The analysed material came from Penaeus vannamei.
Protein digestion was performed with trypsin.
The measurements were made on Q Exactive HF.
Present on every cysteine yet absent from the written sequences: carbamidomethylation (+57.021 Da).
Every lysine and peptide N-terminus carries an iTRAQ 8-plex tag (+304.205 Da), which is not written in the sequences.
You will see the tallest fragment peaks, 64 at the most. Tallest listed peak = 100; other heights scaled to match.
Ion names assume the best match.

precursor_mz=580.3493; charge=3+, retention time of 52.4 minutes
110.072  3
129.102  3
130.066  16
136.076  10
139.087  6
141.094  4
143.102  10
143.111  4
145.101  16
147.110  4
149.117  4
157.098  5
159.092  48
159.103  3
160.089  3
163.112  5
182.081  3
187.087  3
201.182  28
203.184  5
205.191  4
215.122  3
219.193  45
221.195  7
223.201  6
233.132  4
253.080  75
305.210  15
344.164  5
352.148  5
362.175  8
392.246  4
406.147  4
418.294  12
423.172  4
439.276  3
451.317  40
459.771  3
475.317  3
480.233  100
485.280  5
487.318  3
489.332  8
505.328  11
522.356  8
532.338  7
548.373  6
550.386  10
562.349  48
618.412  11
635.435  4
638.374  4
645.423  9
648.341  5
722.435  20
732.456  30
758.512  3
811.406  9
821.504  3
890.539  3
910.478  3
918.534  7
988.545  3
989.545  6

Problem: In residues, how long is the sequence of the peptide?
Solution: It has 10 residues.

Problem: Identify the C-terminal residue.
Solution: Lysine, i.e. K.

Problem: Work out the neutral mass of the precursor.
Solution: Multiplying (m/z − 1.00728) by 3 gives a neutral mass of 1738.026 Da.

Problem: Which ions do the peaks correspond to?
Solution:
451.317  y1 +K
550.386  y2 +V
722.435  y4 +GD
821.504  y5 +V
392.246  b1 +S
505.328  b2 +L
618.412  b3 +L
732.456  b4 +N
918.534  b5 +W
487.318  b2-H2O
890.539  a5
159.092  imm W

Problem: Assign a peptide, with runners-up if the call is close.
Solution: SLLNWVGDVK (prob. 0.99)

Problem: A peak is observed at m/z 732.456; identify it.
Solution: Peak m/z 732.456 -> b4: the first 4 residues (SLLN), charge 1+.

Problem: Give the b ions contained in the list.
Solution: b1, b2, b3, b4 and b5.

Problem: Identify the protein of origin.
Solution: Putative spectrin beta chain, non-erythrocytic 2 isoform X1 (C7M84_022168, A0A423U7J3), residues 1067 to 1076; the same sequence is also encoded elsewhere (other genes: 1).

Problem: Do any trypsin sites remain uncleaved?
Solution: None.